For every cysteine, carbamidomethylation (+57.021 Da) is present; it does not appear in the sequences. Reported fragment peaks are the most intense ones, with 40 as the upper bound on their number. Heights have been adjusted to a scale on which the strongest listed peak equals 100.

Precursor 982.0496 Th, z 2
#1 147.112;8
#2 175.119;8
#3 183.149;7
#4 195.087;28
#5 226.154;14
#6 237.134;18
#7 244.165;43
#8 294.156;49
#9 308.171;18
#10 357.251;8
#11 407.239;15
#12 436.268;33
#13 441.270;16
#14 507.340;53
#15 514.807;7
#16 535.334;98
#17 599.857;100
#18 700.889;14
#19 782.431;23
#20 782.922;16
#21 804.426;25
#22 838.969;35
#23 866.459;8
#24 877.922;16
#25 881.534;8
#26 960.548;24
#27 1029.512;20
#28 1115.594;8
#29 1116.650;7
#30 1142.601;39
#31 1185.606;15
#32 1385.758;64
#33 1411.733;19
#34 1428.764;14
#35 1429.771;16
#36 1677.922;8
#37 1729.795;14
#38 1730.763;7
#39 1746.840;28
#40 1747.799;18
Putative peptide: none found
Precursor neutral mass: 1962.085 Da

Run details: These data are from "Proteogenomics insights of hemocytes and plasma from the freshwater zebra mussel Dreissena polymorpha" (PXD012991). The sample material stems from Dreissena polymorpha. Peptides were generated by digestion with trypsin. Spectra were acquired on Q Exactive.